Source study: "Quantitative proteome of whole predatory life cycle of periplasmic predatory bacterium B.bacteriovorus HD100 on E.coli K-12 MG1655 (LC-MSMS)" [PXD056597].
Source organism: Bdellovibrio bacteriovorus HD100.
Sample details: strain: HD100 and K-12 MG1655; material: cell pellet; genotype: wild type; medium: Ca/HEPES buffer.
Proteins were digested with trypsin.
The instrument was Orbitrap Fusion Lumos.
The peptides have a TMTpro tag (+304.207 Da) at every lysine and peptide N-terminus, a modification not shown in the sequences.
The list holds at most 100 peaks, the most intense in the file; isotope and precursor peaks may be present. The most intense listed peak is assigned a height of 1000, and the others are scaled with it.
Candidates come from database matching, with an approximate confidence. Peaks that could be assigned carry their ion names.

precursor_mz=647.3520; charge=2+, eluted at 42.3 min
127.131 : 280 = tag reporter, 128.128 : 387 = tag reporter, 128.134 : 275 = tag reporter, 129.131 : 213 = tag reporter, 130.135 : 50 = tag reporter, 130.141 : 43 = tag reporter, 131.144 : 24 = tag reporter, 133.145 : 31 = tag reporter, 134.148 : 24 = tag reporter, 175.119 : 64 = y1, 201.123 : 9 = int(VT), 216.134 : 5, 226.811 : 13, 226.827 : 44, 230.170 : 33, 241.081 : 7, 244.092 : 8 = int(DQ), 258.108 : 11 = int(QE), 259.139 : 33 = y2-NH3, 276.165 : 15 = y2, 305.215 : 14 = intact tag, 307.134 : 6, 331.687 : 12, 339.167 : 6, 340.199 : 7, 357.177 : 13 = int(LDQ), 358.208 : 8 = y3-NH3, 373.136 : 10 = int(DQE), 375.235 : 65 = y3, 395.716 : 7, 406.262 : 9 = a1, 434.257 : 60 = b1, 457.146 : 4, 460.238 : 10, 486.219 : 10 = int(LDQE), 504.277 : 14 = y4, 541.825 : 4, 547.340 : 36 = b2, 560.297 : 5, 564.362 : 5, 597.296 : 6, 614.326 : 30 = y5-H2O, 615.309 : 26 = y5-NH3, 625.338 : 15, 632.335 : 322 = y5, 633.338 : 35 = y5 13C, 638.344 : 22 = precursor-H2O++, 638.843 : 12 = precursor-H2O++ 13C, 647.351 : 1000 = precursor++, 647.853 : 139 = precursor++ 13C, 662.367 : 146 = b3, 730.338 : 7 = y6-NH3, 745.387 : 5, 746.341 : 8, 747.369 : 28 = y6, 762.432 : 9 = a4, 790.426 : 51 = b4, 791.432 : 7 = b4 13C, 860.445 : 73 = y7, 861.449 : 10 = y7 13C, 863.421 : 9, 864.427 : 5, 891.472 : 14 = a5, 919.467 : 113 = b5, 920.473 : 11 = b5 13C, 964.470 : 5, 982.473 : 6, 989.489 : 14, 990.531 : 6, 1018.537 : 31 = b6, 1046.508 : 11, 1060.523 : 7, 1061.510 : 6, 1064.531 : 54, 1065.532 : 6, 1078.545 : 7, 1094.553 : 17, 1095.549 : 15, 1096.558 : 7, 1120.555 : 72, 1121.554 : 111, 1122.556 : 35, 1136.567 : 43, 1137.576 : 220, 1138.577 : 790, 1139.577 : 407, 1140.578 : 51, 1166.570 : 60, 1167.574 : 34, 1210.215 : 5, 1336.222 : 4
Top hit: ELDQEVTR
Chance of being right: 99%
Other candidates: none in contention
Chemical formula: C48[13C]7H93N13[15N]2O20
Theoretical neutral mass: 1292.6897 Da
Precursor mass error: -0.2 ppm
Share of listed intensity explained: 63%
Cleavages seen: 7 of 7
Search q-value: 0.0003
Protein: Sigma-54-dependent Fis family transcriptional regulator (B9G79_04040, A0A1Z3N5Q3)
Location: 178-185
Taxon: Bdellovibrio bacteriovorus
Neutral mass: 1292.689 Da
Stretches of unproven order: none